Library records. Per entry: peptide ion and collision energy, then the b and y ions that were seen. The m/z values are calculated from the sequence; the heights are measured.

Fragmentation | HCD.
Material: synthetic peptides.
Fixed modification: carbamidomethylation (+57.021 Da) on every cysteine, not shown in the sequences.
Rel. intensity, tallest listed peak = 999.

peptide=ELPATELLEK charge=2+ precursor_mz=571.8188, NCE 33
147.113	110	y1
243.134	90	b2
276.155	80	y2
389.239	80	y3
450.755	999	y8 2+
502.324	100	y4
512.271	160	b5
631.366	80	y5
641.314	20	b6
732.414	440	y6
754.398	70	b7
803.451	440	y7
900.504	569	y8

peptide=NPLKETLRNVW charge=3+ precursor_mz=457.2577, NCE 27
205.097	999	y1
212.103	100	b2
304.166	70	y2
325.187	110	b3
476.782	180	b8 2+
523.293	200	y8 2+
533.804	380	b9 2+
574.310	300	y4
579.835	230	y9 2+
583.338	519	b10 2+
628.362	669	y10 2+
687.394	110	y5
788.441	130	y6
917.484	180	y7
1045.579	50	y8
1066.600	30	b9

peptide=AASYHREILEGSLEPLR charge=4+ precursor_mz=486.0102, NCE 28
143.081	20	b2
175.119	180	y1
193.132	140	y3 2+
288.203	70	y2
385.256	999	y3
408.193	40	b7 2+
438.886	10	b12 3+
450.743	70	y8 2+
464.735	90	b8 2+
507.285	30	y9 2+
514.298	230	y4
521.277	110	b9 2+
585.799	150	b10 2+
614.309	310	b11 2+
627.382	40	y5
657.826	480	b12 2+
686.337	20	b6
714.367	40	b13 2+
778.889	30	b14 2+
900.479	10	y8
928.464	40	b8
1041.548	30	b9
1314.644	20	b12

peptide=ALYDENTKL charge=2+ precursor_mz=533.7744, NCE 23
132.102	60	y1
185.128	320	b2
260.197	30	y2
348.192	40	b3
441.714	230	y7 2+
463.219	20	b4
475.287	30	y4
498.256	60	y8 2+
592.261	10	b5
604.330	80	y5
719.357	250	y6
807.352	30	b7
882.420	999	y7
935.447	30	b8
995.504	20	y8

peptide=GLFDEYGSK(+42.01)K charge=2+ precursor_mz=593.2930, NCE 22
147.113	60	y1
171.113	230	b2
317.218	40	y2
318.181	140	b3
404.250	60	y3
433.208	90	b4
461.272	310	y4
508.240	999	y8 2+
562.251	90	b5
564.782	50	y9 2+
624.335	340	y5
725.314	90	b6
753.378	220	y6
782.336	20	b7
868.405	579	y7
1015.473	529	y8
1039.473	40	b9

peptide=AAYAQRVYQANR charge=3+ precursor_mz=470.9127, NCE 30
143.081	90	b2
175.119	30	y1
306.145	30	b3
331.174	10	b6 2+
360.199	40	y3
453.749	40	y7 2+
488.258	60	y4
517.778	250	y8 2+
553.297	709	y9 2+
634.828	999	y10 2+
651.321	60	y5
661.342	10	b6
670.347	270	y11 2+
750.389	20	y6